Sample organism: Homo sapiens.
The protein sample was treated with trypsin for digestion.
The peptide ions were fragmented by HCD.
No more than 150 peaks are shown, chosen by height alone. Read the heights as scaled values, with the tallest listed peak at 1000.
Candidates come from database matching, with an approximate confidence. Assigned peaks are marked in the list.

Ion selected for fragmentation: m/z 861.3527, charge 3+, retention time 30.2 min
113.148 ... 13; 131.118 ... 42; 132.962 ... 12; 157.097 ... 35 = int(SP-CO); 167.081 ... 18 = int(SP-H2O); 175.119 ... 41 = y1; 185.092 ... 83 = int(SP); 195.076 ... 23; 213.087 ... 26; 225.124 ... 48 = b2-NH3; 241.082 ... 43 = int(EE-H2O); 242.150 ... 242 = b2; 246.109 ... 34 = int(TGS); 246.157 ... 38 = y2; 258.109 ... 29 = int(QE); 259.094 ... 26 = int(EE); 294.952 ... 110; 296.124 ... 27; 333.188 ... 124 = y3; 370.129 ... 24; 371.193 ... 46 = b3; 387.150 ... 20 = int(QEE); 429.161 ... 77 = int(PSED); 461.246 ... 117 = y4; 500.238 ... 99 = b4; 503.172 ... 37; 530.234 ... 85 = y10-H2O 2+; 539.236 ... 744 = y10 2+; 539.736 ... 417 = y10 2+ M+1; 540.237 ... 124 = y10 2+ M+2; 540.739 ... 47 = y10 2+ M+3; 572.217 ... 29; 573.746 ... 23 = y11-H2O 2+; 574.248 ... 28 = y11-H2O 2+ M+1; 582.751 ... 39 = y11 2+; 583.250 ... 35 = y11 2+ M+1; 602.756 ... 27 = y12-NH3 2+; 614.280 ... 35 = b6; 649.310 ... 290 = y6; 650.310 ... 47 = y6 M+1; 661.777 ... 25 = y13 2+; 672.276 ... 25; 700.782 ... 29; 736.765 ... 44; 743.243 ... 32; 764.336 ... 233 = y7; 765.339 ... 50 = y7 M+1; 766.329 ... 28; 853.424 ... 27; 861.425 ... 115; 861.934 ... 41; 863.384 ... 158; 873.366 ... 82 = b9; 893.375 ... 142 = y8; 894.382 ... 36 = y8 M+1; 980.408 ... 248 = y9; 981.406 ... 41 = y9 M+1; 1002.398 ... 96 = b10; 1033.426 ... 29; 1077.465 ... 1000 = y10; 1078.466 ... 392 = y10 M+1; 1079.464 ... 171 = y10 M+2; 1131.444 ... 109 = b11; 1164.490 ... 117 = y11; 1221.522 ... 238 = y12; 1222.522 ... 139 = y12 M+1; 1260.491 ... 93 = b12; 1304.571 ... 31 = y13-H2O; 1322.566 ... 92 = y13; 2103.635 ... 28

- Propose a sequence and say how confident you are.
  LQEEGGGSDEEETGSPSEDGMQSAR, 99%